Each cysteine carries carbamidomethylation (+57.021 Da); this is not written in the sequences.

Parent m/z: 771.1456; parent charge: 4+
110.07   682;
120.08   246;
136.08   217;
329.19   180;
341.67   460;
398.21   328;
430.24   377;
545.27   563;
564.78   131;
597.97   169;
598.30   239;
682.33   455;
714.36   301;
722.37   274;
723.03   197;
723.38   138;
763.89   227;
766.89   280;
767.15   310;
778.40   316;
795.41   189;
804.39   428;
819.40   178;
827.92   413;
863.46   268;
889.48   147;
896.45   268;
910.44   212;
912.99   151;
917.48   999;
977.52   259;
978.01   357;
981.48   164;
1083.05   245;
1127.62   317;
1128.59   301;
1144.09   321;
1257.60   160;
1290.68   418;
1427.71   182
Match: EREEFLIPIYHQVAVQ(+0.98)FADLHDTPGR (99%)
Modified residues: deamidation on Q16; Calculated mass: 3080.5356 Da; Precursor mass error: +5.7 ppm; Matched intensity: 84%; Cleavages seen: 15 of 25; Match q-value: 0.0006; Source protein: Acetyl-CoA carboxylase 1 (ACACA, Q13085); Organism: Homo sapiens; Observed mass: 3080.553 Da; Order taken from the database: E1-L6, P8-I9, H11-Q12, V13-A14, P24-R26
Assignments: 110.07 immonium H; 120.08 immonium F; 136.08 immonium Y; 329.19 y3; 341.67 y6(2+); 398.21 y7(2+); 430.24 y4; 545.27 y5; 564.78 y10(2+); 597.97 y16(3+); 598.30 y16(3+)+i; 682.33 y6; 722.37 y19(3+); 763.89 y14(2+); 766.89 precursor-NH3(4+); 767.15 precursor-NH3(4+)+i; 778.40 b12(2+); 795.41 y7; 804.39 b6; 819.40 y15-NH3(2+); 863.46 b14(2+); 889.48 a7; 896.45 y16(2+); 910.44 y8; 912.99 b15(2+); 917.48 b7; 977.52 b16(2+); 981.48 y9; 1083.05 y19(2+); 1127.62 b9; 1144.09 b19(2+); 1257.60 y11; 1290.68 b10

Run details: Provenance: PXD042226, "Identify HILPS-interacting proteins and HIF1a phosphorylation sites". The sample was prepared from Homo sapiens. Sample conditions: material: RNA pull-down eluate; treatment: bait: biotinylated antisense HILPS RNA (control). The sample was digested using trypsin. The mass spectrometer used was Q Exactive, with HCD as the fragmentation method.